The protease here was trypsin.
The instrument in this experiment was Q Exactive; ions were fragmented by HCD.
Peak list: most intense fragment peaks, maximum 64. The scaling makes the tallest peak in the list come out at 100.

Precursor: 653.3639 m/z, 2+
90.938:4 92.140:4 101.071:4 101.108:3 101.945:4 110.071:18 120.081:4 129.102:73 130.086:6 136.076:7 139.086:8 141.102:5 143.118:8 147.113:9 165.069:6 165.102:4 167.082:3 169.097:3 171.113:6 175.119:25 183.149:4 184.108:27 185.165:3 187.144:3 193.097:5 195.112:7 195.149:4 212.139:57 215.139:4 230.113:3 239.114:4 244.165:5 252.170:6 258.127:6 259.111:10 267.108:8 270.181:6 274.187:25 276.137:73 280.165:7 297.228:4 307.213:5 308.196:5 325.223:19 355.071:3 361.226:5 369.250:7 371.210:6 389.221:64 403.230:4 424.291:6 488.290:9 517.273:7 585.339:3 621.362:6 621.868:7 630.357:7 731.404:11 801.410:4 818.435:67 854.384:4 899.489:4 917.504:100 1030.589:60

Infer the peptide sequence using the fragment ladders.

With a charge of 2+, the precursor at m/z 653.3639 amounts to 1304.713 Da as a neutral molecule.

y series, C-terminal end first, starting from the mass of water plus a proton (19.018):
y1 175.119: +156.101 = R
y2 274.187: +99.068 = V
y3 403.230: +129.043 = E
y4 517.273: +114.043 = N
y5 630.357: +113.084 = L/I
y6 731.404: +101.047 = T
y7 818.435: +87.031 = S
y8 917.504: +99.069 = V
y9 1030.589: +113.085 = L/I
Last y -> MH+ (whole peptide): 275.13 = possibly F + Q, or K + M(+15.99)

b ions: N-terminus first, starting mass one proton (1.007):
b2 276.137: +275.130 = possibly F + Q, or K + M(+15.99)
b3 389.221: +113.084 = L/I
b4 488.290: +99.069 = V

Combined: (275.130 Da)LVSTLNEVR. These steps give only the mass of each gap. Read L as L or I.

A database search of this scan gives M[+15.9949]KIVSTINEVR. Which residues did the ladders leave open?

M[+15.9949]K accounts for the 275.130 gap (calc. 275.130).
Whole peptide: calculated 1304.712 Da, measured 1304.713.

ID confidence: 99%
Fragment matches:
- 101.108: Imm-K
- 175.119: y1
- 187.144: int TI-CO
- 212.139: b2-CH4SO
- 215.139: int TI
- 258.127: b2-H2O
- 259.111: b2-NH3
- 274.187: y2
- 276.137: b2
- 325.223: b3-CH4SO
- 361.226: a3
- 371.210: b3-H2O
- 389.221: b3
- 403.230: y3
- 424.291: b4-CH4SO
- 488.290: b4
- 517.273: y4
- 621.362: p-CH4SO²⁺
- 621.868: p-CH4SO²⁺ 13C
- 630.357: y5
- 731.404: y6
- 801.410: y7-NH3
- 818.435: y7
- 899.489: y8-H2O
- 917.504: y8
- 1030.589: y9